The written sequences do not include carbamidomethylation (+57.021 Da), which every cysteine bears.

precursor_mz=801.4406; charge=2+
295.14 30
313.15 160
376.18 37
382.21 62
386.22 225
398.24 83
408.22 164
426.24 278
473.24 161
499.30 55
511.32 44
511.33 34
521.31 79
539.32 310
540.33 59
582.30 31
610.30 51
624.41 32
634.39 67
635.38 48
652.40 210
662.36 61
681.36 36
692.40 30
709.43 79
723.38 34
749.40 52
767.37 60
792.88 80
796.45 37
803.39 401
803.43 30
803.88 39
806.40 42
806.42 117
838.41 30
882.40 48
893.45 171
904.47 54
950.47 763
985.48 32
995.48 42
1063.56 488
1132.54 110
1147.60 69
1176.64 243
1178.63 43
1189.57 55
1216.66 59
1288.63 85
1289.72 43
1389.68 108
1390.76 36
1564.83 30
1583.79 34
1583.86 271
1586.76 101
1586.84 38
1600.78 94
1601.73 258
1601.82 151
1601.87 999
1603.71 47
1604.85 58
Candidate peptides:
1) PNTIIIGSGSYIPNR	99%
PTMs: none | Monoisotopic mass: 1600.8573 Da | Precursor mass error: +5.8 ppm | Cleavages seen: 11 of 14 | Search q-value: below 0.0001 | Order not shown by the fragments: P1-N2, P13-R15
Fragment ions: b3-18 = 295.14 | b3 = 313.15 | y3 = 386.22 | a4 = 398.24 | b4-18 = 408.22 | b4 = 426.24 | y4 = 499.30 | b5-18 = 521.31 | b5 = 539.32 | a6 = 624.41 | b6-18 = 634.39 | b6-17 = 635.38 | b6 = 652.40 | y5 = 662.36 | b7-17 = 692.40 | b7 = 709.43 | y6 = 749.40 | b8 = 796.45 | y7 = 806.42 | y8 = 893.45 | y9 = 950.47 | y10 = 1063.56 | y11 = 1176.64 | b12 = 1216.66 | y12 = 1289.72 | y13 = 1390.76 | precursor = 1601.87

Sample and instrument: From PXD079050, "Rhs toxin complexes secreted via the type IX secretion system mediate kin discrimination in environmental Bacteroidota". Organism of origin: Chryseobacterium nematophagum. Recorded for this sample: material: culture supernatant (secreted proteins); time: overnight culture; extract: TCA precipitation. The protein sample was treated with trypsin for digestion. Measurements were performed with timsTOF HT as the instrument.